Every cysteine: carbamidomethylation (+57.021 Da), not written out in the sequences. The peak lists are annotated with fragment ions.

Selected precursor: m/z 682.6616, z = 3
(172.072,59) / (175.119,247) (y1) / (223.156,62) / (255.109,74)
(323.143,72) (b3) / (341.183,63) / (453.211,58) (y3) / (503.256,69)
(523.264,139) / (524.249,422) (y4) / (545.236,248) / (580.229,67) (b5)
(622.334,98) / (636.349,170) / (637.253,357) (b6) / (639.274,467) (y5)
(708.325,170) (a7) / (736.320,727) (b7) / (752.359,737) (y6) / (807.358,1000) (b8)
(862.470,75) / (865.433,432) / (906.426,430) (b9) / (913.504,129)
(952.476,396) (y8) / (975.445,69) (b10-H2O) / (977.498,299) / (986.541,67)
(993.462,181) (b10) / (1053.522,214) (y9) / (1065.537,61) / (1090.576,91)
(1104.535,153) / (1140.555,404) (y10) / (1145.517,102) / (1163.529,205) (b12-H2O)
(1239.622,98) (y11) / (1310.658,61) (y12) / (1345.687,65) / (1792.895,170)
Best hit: HANPCGVAVSTSILDAYDR
Estimated confidence: 0.99
Formula: C86H136N26O30S
Explained intensity: 71%
Cleavages seen: 13 of 18
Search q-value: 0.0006
Observed mass: 2044.963 Da

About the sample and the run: organism=Enterobacter cloacae. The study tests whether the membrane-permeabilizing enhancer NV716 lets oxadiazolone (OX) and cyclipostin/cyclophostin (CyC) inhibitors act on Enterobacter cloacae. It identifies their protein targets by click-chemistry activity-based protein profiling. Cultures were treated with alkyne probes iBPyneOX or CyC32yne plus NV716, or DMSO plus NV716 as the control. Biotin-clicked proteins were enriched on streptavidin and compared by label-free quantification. Conditions of this sample: strain: ATCC 23355; material: cell lysate; extract: streptavidin enrichment of click-labelled proteins. Proteolytic enzyme: trypsin. Mass spectrometer: Q Exactive Plus. These are deconvoluted peaks, so an ion of higher charge, the precursor included, can appear at its 1+ m/z.